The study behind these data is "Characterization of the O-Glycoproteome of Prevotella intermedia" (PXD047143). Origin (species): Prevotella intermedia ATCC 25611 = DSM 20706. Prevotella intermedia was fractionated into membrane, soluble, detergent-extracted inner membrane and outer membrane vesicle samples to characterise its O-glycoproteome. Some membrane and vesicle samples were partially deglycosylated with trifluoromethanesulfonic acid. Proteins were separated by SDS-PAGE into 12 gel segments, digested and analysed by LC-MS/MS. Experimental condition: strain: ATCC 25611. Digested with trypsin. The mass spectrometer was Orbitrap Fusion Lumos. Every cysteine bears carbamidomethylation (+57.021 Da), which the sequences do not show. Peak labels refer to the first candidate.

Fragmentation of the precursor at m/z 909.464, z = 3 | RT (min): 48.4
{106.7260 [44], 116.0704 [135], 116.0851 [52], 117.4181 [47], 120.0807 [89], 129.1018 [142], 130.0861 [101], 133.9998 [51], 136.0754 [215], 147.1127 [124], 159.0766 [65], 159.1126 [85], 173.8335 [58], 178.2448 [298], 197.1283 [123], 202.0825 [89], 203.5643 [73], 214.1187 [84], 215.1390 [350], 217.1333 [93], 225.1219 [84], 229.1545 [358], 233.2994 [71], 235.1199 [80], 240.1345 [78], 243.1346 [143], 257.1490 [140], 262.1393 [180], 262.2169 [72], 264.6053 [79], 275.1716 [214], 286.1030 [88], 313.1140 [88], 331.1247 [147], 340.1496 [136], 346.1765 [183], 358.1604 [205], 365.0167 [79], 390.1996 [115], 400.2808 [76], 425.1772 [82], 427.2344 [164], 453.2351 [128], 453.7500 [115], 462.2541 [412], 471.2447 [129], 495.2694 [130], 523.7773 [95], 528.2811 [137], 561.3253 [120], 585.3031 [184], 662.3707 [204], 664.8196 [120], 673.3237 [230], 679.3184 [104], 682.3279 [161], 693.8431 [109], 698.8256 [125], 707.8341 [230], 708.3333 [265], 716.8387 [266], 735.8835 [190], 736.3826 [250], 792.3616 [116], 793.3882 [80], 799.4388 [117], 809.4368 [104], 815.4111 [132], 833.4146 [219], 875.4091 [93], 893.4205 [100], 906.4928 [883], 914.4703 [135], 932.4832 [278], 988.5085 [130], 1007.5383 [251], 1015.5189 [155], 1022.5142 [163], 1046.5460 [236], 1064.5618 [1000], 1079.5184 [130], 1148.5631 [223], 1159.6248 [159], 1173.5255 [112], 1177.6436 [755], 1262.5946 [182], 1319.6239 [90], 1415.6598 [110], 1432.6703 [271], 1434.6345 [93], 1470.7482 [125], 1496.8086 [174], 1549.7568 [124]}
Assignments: 147.1127 [y1], 262.1393 [y2], 462.2541 [y4], 561.3253 [y5], 662.3707 [y6], 809.4368 [y7], 906.4928 [y8], 453.7500 [y8(2+)], 1007.5383 [y9], 1064.5618 [y10], 1177.6436 [y11], 243.1346 [b2], 358.1604 [b3], 471.2447 [b4], 833.4146 [b7], 932.4832 [b8], 1148.5631 [b10], 1262.5946 [b11], 682.3279 [b12(2+)], 1549.7568 [b14], 129.1018 [y1-18], 130.0861 [y1-17], 495.2694 [y9-18(2+)], 1046.5460 [y10-18], 523.7773 [y10-18(2+)], 1159.6248 [y11-18], 225.1219 [b2-18], 340.1496 [b3-18], 453.2351 [b4-18], 815.4111 [b7-18], 914.4703 [b8-18], 1015.5189 [b9-18], 673.3237 [b12-18(2+)], 1432.6703 [b13-18], 716.8387 [b13-18(2+)], 215.1390 [a2], 159.0766 [GT internal], 235.1199 [PH internal], 313.1140 [TDN-18 internal], 331.1247 [TDN internal], 346.1765 [TPF internal], 120.0807 [imm(F)]
Interpretation: ELDLPHQVTDNTSVLGTPFTVTVDK - 99%
PTMs: none; Molecular formula: C120H192N30O42; Cleavages seen: 18 of 24; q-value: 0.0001; Species: Prevotella intermedia; Observed mass: 2725.370 Da; Order not shown by the fragments: E1-L2, P5-Q7, T9-D10, S13-V14, T22-V23